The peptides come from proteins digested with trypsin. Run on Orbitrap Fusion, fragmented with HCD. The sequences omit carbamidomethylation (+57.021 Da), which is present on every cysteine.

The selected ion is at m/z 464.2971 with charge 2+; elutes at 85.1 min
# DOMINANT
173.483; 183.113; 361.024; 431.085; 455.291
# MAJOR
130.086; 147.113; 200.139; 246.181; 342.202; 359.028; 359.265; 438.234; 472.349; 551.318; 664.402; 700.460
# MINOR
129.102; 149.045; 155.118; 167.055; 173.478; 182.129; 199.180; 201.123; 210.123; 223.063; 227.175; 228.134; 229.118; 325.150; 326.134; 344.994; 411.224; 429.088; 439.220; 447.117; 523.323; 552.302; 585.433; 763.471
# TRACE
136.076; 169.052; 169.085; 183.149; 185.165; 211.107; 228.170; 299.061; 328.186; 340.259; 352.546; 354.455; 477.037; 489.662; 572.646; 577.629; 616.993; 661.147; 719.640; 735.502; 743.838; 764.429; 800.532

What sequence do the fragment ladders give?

The 2+ precursor at m/z 464.2971 corresponds to a neutral mass of 926.580 Da.

Start at 19.018 (water plus a proton) and follow the y series from the C-terminus:
y1 147.113: +128.095 = K
y2 246.181: +99.068 = V
y3 359.265: +113.084 = L/I
y4 472.349: +113.084 = L/I
y5 585.433: +113.084 = L/I
y6 700.460: +115.027 = D
Remainder from the last y ion to MH+: 227.13 = perhaps A + R, or L/I + N, or Q + V (order unknown)

So far the sequence reads (227.13 Da)DLLLVK, with masses in place of the unread parts. L = Leu or Ile.

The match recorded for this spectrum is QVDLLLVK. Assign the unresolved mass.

227.13: QV, 227.127 by calculation
The whole peptide comes to 926.580 Da, against 926.580 measured.

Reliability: 0.99
Matched peaks:
mz,ion
129.102,y1-H2O
130.086,y1-NH3
147.113,y1
199.180,int. LL-CO
200.139,a2
201.123,int. DL-CO
210.123,b2-H2O
211.107,b2-NH3
227.175,int. LL
228.134,b2
228.170,y2-H2O
229.118,int. DL
246.181,y2
325.150,b3-H2O
326.134,b3-NH3
328.186,int. VDL
340.259,int. LLL
342.202,int. DLL
359.265,y3
438.234,b4-H2O
439.220,b4-NH3
455.291,precursor-H2O++
472.349,y4
551.318,b5-H2O
552.302,b5-NH3
585.433,y5
664.402,b6-H2O
700.460,y6
763.471,b7-H2O